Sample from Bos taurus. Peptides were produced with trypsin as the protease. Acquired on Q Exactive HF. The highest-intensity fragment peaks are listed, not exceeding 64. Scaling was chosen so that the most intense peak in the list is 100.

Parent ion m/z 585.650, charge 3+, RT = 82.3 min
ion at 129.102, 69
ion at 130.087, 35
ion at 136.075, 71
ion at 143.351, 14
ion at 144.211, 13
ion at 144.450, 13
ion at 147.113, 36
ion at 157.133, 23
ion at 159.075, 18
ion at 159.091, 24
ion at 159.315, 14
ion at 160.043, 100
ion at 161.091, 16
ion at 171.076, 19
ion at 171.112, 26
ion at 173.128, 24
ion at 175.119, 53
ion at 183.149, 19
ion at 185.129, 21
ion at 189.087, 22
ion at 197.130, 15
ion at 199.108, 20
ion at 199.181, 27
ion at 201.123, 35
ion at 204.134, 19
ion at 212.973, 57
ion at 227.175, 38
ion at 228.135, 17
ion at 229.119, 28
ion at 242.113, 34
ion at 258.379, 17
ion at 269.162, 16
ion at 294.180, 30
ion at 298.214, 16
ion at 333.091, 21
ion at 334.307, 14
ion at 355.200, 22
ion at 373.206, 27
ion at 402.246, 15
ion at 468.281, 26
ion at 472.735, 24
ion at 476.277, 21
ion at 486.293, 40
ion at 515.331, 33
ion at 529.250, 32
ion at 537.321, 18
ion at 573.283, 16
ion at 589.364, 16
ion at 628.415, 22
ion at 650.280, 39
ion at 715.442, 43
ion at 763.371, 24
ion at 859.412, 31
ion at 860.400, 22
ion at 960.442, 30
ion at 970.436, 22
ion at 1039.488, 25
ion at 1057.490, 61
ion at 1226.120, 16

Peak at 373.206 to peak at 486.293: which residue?
The spacing comes out at 113.087. That corresponds to leucine or isoleucine (L/I), residue mass 113.084.

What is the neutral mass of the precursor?
The m/z less the proton mass (1.00728), all multiplied by 3, is 1753.928 Da.

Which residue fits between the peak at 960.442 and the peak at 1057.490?
The residue mass of proline (P) is 97.053, which matches the gap of 97.048.

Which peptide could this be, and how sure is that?
STAIILVPTSYEWFK
Match probability: 99%

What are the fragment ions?
y1-18 129.102
y1-17 130.087
imm. Y 136.075
y1 147.113
imm. W 159.091
a2 161.091
b2-18 171.076
b2 189.087
b3-18 242.113
y2 294.180
internal-AII 298.214
b4-18 355.200
b4 373.206
b5-18 468.281
b5 486.293
y8^2 529.250
y7 960.442
y8-18 1039.488
y8 1057.490

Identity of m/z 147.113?
Peak at m/z 147.113, assigned y1: the last residue (K), charge 1+.

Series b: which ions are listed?
b2, b4 and b5.